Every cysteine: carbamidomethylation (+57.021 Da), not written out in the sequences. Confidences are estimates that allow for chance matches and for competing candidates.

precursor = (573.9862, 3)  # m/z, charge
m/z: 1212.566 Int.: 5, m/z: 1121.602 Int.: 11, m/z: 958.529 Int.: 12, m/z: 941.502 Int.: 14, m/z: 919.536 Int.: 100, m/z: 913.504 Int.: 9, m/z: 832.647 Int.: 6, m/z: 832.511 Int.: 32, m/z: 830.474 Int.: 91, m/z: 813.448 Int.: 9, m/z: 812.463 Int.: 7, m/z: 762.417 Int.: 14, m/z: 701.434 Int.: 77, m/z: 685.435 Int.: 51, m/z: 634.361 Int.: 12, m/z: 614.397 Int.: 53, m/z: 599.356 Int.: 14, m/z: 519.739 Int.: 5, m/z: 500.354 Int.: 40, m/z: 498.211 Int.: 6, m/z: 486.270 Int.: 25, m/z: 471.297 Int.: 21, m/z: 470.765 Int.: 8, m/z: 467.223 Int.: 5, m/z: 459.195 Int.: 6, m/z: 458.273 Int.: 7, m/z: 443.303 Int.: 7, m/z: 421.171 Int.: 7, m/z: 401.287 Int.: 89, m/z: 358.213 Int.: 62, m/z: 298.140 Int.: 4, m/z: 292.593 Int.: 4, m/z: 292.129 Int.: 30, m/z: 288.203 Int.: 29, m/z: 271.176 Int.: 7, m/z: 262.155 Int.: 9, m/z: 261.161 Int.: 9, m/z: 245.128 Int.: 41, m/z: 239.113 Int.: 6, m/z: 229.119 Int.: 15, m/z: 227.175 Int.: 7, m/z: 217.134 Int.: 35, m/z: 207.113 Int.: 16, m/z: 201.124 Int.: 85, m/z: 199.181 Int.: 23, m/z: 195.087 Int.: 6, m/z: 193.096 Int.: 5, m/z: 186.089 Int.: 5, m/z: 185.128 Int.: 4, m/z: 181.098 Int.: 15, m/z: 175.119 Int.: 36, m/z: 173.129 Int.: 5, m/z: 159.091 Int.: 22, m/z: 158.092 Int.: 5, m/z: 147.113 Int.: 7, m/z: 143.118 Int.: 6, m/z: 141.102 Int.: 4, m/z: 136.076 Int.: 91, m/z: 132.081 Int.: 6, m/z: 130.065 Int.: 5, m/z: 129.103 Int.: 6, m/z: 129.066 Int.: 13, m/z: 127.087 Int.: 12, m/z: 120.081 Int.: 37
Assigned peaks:
  175.119 y1
  288.203 y2
  401.287 y3
  500.354 y4
  614.397 y5
  701.434 y6
  830.474 y7
  958.529 y8
  1121.602 y9
  129.066 b2
  486.270 b5
  599.356 b6
  762.417 b7
  158.092 y1-NH3
  271.176 y2-NH3
  812.463 y7-H2O
  813.448 y7-NH3
  941.502 y8-NH3
  470.765 y8-H2O(2+)
  458.273 a5
  199.181 int LI-CO
  217.134 int PF-CO
  227.175 int LI
  245.128 int PF
  261.161 int FL
  292.129 int YQ
  358.213 int PFL
  421.171 int YQE
  471.297 int PFLI
  634.361 int PFLIY
  120.081 immonium F
  136.076 immonium Y
Shortlist:
#1 GAPFLIYQESNVIIR (confidence 0.99)
Formula: C80H126N20O22 | Error: +0.7 ppm | Intensity explained: 66% | Backbone bonds with an ion: 11 of 14 | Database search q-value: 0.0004 | Observed mass: 1718.937 Da

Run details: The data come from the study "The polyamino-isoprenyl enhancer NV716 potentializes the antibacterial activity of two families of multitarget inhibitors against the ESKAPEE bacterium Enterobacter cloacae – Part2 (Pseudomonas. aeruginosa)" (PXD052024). The origin of the sample is Pseudomonas aeruginosa BWHPSA046. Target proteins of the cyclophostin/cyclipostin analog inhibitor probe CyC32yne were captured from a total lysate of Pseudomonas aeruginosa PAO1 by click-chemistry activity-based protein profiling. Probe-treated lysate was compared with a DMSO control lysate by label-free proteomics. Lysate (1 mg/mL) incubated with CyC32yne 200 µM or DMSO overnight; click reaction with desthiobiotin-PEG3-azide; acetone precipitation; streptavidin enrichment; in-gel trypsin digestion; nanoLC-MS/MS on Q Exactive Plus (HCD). Conditions of this sample: strain: PAO1; material: total cell lysate; extract: streptavidin enrichment of desthiobiotin-clicked proteins. Protease: trypsin. MS used: Q Exactive Plus. These are deconvoluted peaks, so an ion of higher charge, the precursor included, can appear at its 1+ m/z.